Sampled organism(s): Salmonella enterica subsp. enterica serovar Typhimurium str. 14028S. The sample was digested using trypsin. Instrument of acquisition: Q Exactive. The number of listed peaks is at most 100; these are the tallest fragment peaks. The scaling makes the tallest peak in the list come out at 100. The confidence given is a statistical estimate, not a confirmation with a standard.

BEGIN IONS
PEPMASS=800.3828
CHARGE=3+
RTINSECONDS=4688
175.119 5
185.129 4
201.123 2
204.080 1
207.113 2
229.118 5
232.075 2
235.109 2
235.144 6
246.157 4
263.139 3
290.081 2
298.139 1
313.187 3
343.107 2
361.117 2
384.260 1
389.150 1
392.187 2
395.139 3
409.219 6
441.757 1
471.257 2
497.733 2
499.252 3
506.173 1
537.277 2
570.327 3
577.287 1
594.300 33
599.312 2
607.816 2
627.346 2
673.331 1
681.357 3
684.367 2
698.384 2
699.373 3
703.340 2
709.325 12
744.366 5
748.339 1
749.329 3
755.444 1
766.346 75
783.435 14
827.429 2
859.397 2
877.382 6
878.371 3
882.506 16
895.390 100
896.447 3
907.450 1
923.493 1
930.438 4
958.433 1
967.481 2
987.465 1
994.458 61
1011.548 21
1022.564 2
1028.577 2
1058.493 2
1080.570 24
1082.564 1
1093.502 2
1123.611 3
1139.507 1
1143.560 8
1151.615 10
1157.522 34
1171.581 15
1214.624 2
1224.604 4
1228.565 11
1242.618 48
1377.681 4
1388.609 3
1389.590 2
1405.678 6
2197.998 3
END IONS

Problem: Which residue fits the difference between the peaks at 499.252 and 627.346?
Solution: Gap 128.094: lysine (K), residue mass 128.095.

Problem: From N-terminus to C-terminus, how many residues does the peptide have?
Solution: It contains 22 residues.

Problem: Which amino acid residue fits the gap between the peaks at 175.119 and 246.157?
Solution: The observed gap, 71.038, agrees with the residue mass of alanine (A), 71.037.

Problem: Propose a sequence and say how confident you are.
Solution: ALQGEKGVVEC(cam)AYVEGDGQYAR (99%)

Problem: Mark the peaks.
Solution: y1 = 175.119, b2 = 185.129, internal VE-CO = 201.123, internal C(cam)A-CO = 204.080, internal AY-CO = 207.113, internal VE = 229.118, internal C(cam)A = 232.075, internal AY = 235.109, internal YV-CO = 235.144, y2 = 246.157, internal YV = 263.139, internal EC(cam) = 290.081, b3 = 313.187, internal EC(cam)A-H2O = 343.107, internal EC(cam)A = 361.117, internal KGVV = 384.260, internal VEC(cam) = 389.150, internal C(cam)AY = 395.139, y3 = 409.219, b9++ = 441.757, a5 = 471.257, y9++ = 497.733, b5 = 499.252, y4 = 537.277, b11-H2O++ = 577.287, y5 = 594.300, b6 = 627.346, b7 = 684.367, b13++ = 703.340, y6 = 709.325, b14-NH3++ = 744.366, y7-H2O = 748.339, y7-NH3 = 749.329, a8 = 755.444, y7 = 766.346, b8 = 783.435, y8-H2O = 877.382, y8-NH3 = 878.371, b9 = 882.506, y8 = 895.390, y9 = 994.458, b10 = 1011.548, y10-H2O = 1139.507, y10 = 1157.522, b11 = 1171.581, a12 = 1214.624, b12-H2O = 1224.604, y11 = 1228.565, b12 = 1242.618, a13 = 1377.681, b13 = 1405.678, y20-NH3 = 2197.998

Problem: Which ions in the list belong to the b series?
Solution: b2, b3, b5, b6, b7, b8, b9, b10, b11, b12 and b13.

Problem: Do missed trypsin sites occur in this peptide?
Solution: After K6; 1 in total.